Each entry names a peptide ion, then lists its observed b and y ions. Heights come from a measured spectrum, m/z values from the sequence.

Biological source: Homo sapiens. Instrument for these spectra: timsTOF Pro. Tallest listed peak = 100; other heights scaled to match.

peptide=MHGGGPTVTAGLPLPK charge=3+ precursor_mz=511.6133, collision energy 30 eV
1) 244.166 -- 100 = y2
2) 269.107 -- 49 = b2
3) 383.150 -- 35 = b4
4) 440.171 -- 43 = b5
5) 454.302 -- 66 = y4
6) 624.408 -- 48 = y6
7) 638.271 -- 17 = b7
8) 695.445 -- 25 = y7
9) 737.340 -- 24 = b8
10) 796.493 -- 23 = y8
11) 909.425 -- 26 = b10
12) 966.446 -- 53 = b11

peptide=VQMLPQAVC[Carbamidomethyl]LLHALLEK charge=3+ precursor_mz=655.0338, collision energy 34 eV
1) 276.155 -- 89 = y2
2) 389.239 -- 8 = y3
3) 573.361 -- 100 = y5
4) 710.420 -- 69 = y6
5) 823.504 -- 44 = y7
6) 1195.687 -- 41 = y10

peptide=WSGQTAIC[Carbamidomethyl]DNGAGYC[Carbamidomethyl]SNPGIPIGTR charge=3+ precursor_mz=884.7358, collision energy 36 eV
1) 405.745 -- 100 = y8++
2) 543.325 -- 85 = y5
3) 631.283 -- 54 = b6
4) 713.430 -- 38 = y7
5) 744.367 -- 83 = b7
6) 810.483 -- 60 = y8
7) 904.398 -- 24 = b8
8) 924.526 -- 93 = y9
9) 954.920 -- 61 = y18++
10) 1011.558 -- 55 = y10
11) 1481.611 -- 24 = b14

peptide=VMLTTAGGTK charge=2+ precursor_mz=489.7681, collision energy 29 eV
1) 305.182 -- 42 = y3
2) 362.203 -- 92 = y4
3) 433.241 -- 97 = y5
4) 445.248 -- 76 = b4
5) 635.336 -- 66 = y7
6) 748.420 -- 100 = y8
7) 879.460 -- 61 = y9

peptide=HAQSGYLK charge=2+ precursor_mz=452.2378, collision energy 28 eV
1) 424.194 -- 96 = b4
2) 481.215 -- 100 = b5
3) 567.314 -- 61 = y5
4) 644.279 -- 64 = b6
5) 695.372 -- 85 = y6
6) 757.363 -- 88 = b7
7) 766.409 -- 60 = y7

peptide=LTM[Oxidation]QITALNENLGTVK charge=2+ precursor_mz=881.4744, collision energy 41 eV
1) 490.233 -- 62 = b4
2) 603.317 -- 100 = b5
3) 704.365 -- 98 = b6
4) 760.420 -- 56 = y7
5) 775.402 -- 84 = b7
6) 874.463 -- 44 = y8
7) 888.486 -- 34 = b8
8) 987.547 -- 38 = y9
9) 1058.584 -- 71 = y10
10) 1159.632 -- 47 = y11
11) 1272.716 -- 92 = y12

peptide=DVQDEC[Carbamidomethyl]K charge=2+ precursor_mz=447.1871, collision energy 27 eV
1) 307.143 -- 100 = y2
2) 436.186 -- 94 = y3
3) 551.213 -- 52 = y4
4) 679.272 -- 100 = y5
5) 778.340 -- 76 = y6

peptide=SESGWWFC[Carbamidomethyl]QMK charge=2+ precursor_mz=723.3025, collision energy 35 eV
1) 304.114 -- 55 = b3
2) 406.212 -- 31 = y3
3) 547.215 -- 18 = b5
4) 566.242 -- 95 = y4
5) 713.311 -- 100 = y5
6) 899.390 -- 26 = y6
7) 1085.470 -- 60 = y7
8) 1142.491 -- 43 = y8
9) 1229.523 -- 30 = y9